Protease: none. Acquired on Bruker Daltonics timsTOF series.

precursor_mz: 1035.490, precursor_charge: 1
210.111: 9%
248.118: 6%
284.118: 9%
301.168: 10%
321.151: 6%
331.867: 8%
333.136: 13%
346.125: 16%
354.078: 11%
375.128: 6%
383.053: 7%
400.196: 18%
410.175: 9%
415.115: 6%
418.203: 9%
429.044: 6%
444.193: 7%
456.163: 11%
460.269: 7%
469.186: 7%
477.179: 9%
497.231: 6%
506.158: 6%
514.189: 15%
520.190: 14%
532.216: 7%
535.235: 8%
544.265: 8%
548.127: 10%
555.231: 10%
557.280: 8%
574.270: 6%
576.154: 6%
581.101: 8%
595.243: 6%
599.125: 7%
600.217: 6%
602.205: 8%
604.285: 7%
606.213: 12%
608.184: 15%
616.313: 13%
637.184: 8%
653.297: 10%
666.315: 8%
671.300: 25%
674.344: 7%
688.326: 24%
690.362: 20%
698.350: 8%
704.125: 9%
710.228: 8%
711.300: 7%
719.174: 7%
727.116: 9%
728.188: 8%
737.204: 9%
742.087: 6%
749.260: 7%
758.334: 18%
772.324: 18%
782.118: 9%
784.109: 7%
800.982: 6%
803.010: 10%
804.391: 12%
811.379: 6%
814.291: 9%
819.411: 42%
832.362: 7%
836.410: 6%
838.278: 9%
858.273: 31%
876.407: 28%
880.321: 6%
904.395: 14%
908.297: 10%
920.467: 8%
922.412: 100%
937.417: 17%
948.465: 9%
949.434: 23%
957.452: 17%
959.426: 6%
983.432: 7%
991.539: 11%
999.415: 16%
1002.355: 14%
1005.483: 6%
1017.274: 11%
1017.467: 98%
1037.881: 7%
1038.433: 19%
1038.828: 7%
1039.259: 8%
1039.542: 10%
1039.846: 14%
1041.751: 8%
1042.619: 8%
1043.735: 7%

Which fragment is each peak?
690.362 -> y6, 819.411 -> y7, 948.465 -> y8, 346.125 -> b3, 532.216 -> b5, 688.326 -> b6, 904.395 -> b8, 574.270 -> y5-NH3, 671.300 -> b6-NH3, 758.334 -> b7-NH3, 876.407 -> a8, 1017.467 -> p-H2O

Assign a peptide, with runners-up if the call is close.
SEEVSRSEL
Chance of being right: 99%

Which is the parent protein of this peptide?
Caspase-8 (CASP8, Q14790), residues 109 to 117.